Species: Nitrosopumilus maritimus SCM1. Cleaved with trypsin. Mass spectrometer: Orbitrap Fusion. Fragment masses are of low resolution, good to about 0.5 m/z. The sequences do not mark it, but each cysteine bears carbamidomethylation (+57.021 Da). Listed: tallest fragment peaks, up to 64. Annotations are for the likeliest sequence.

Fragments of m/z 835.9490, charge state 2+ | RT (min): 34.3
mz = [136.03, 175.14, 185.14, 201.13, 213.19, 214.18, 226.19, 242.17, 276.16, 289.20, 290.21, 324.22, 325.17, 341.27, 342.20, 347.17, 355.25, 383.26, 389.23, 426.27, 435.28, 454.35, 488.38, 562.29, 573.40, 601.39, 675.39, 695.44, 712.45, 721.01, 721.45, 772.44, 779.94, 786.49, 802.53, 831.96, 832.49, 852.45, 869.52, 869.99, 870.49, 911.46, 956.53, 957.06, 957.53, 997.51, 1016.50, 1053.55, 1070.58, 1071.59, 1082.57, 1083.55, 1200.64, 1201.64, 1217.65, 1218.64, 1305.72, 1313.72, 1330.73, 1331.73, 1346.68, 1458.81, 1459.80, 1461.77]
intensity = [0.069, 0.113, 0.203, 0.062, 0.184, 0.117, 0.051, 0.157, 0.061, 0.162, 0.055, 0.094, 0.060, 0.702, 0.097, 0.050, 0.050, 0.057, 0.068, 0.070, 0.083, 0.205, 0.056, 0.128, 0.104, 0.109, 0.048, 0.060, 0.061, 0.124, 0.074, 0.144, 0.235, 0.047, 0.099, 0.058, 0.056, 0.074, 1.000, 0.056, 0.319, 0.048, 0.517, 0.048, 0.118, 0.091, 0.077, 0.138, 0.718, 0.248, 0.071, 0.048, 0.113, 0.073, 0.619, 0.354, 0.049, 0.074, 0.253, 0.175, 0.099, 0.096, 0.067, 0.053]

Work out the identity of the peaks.
175.14 (y_1); 290.21 (y_2); 347.17 (y_3); 562.29 (y_5); 675.39 (y_6); 772.44 (y_7); 869.52 (y_8); 435.28 (y_8++); 956.53 (y_9); 1070.58 (y_10); 1217.65 (y_11); 1330.73 (y_12); 1458.81 (y_13); 786.49 (y_14++); 213.19 (b_2); 341.27 (b_3); 454.35 (b_4); 601.39 (b_5); 802.53 (b_7); 852.45 (y_8-NH3); 1053.55 (y_10-NH3); 1200.64 (y_11-NH3); 1313.72 (y_12-NH3); 721.01 (y_13-H2O++); 324.22 (b_3-NH3); 185.14 (a_2); 573.40 (a_5); 1071.59 (y_10 M+1); 1201.64 (y_11-NH3 M+1); 1218.64 (y_11 M+1); 1331.73 (y_12 M+1); 1459.80 (y_13 M+1)

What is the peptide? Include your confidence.
VIQLFNSPPLNTGDR, very strong